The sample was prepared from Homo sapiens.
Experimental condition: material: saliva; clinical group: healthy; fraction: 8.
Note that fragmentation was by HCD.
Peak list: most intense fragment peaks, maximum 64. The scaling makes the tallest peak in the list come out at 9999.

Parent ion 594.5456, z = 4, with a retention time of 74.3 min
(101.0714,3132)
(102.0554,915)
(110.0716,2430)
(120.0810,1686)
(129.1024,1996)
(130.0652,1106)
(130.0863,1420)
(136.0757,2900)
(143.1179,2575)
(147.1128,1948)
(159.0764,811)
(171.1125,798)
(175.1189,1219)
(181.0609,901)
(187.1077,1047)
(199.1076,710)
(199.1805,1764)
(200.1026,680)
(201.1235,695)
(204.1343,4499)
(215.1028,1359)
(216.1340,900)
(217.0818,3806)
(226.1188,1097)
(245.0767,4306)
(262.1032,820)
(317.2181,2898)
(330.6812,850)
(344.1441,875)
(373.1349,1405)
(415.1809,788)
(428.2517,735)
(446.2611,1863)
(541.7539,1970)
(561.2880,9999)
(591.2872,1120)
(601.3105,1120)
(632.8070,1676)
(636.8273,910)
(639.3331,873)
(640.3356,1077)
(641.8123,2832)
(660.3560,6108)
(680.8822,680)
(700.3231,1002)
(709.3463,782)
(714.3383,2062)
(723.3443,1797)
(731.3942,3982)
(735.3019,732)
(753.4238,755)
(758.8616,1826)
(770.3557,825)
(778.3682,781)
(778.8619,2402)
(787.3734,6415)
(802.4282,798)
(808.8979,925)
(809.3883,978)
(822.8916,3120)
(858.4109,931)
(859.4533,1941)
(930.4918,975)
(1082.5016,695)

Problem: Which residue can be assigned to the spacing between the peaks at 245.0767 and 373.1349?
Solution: Delta = 128.0582; match: glutamine (Q) (residue mass 128.0586).

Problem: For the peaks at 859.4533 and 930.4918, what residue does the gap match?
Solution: The gap comes to 71.0385. The residue that fits is alanine (A), residue mass 71.0371.

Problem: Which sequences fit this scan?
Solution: DEQPQHPLHVTYAGAAVDELGK (0.99)

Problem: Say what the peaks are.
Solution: 101.0714 = immonium Q, 102.0554 = immonium E, 110.0716 = immonium H, 129.1024 = y1-H2O, 130.0863 = y1-NH3, 136.0757 = immonium Y, 143.1179 = int AV-CO, 147.1128 = y1, 171.1125 = int AV, 187.1077 = y2-NH3, 200.1026 = int AGA, 201.1235 = int VT, 204.1343 = y2, 215.1028 = int VD, 217.0818 = a2, 226.1188 = int QP, 245.0767 = b2, 317.2181 = y3, 330.6812 = y6++, 344.1441 = int VDE, 373.1349 = b3, 415.1809 = int AVDE, 428.2517 = y4-H2O, 446.2611 = y4, 541.7539 = b9++, 561.2880 = y5, 591.2872 = b10++, 632.8070 = b11-H2O++, 641.8123 = b11++, 660.3560 = y6, 714.3383 = b12-H2O++, 723.3443 = b12++, 731.3942 = y7, 735.3019 = b6, 758.8616 = b13++, 778.3682 = b14-H2O++, 778.8619 = b14-NH3++, 787.3734 = b14++, 802.4282 = y8, 822.8916 = b15++, 858.4109 = b16++, 859.4533 = y9, 930.4918 = y10, 1082.5016 = b9